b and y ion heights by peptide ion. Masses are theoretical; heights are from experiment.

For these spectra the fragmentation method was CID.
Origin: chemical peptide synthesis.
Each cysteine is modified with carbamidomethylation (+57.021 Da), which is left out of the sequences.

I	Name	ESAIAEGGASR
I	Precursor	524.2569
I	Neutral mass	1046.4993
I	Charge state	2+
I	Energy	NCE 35
# 质荷比  相对强度  归属
918.464  1  y10
873.395  2  b10
831.432  5  y9
786.363  2  b9
760.395  11  y8
715.326  4  b8
658.304  4  b7
647.311  100  y7
601.283  7  b6
576.274  62  y6
472.240  21  b5
459.736  1  y10(2+)
447.231  77  y5
416.220  12  y9(2+)
401.203  15  b4
390.210  9  y4
380.701  6  y8(2+)
333.188  4  y3
288.640  2  y6(2+)
288.119  12  b3
262.151  6  y2
224.119  2  y5(2+)
217.082  2  b2
175.119  1  y1
$$$$

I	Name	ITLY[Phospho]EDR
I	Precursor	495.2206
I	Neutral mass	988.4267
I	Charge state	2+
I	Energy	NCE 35
# 质荷比  相对强度  归属
876.350  21  y6
815.322  4  b6
775.302  100  y5
700.295  5  b5
662.218  31  y4
571.253  4  b4
438.679  20  y6(2+)
419.188  6  y3
388.155  42  y5(2+)
290.146  8  y2
215.139  24  b2
175.119  4  y1
$$$$

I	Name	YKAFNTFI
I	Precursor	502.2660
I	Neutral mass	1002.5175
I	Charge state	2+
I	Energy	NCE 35
# 质荷比  相对强度  归属
872.430  100  b7
840.461  2  y7
725.362  35  b6
712.366  31  y6
641.329  5  y5
624.314  18  b5
510.271  22  b4
494.261  59  y4
436.719  40  b7(2+)
380.218  16  y3
363.203  14  b3
292.166  41  b2
279.170  23  y2
$$$$

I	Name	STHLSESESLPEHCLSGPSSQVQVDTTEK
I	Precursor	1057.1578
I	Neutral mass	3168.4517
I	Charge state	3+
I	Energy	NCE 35
# 质荷比  相对强度  归属
1872.876  1  y17
1794.796  3  b16
1735.817  5  y16
1594.680  1  b14
1575.786  8  y15
1541.717  4  y28(2+)
1512.180  12  b28(2+)
1462.702  32  y14
1434.650  4  b13
1422.664  37  y26(2+)
1397.135  5  b26(2+)
1375.670  32  y13
1366.122  100  y25(2+)
1346.611  7  b25(2+)
1322.606  25  y24(2+)
1318.649  32  y12
1297.591  5  b12
1289.098  25  b24(2+)
1239.564  11  b23(2+)
1221.596  3  y11
1214.568  18  y22(2+)
1175.534  34  b22(2+)
1168.548  5  b11
1150.047  21  y21(2+)
1134.564  10  y10
1126.000  12  b21(2+)
1106.531  16  y20(2+)
1071.495  26  b10
1049.989  4  y19(2+)
1047.532  37  y9
1018.455  15  b19(2+)
1001.463  1  y18(2+)
974.939  3  b18(2+)
958.411  8  b9
936.941  37  y17(2+)
926.413  21  b17(2+)
919.473  19  y8
897.902  29  b16(2+)
871.379  14  b8
868.412  8  y16(2+)
854.386  18  b15(2+)
820.405  16  y7
797.844  16  b14(2+)
788.397  8  y15(2+)
742.337  12  b7
731.855  5  y14(2+)
717.828  3  b13(2+)
692.346  14  y6
659.828  7  y12(2+)
655.305  10  b6
649.299  3  b12(2+)
611.302  1  y11(2+)
593.278  22  y5
584.778  3  b11(2+)
567.786  4  y10(2+)
536.251  3  b10(2+)
526.262  4  b5
524.269  5  y9(2+)
479.709  3  b9(2+)
478.251  10  y4
460.240  3  y8(2+)
439.230  7  b4
346.677  1  y6(2+)
328.156  3  b6(2+)
326.146  4  b3
$$$$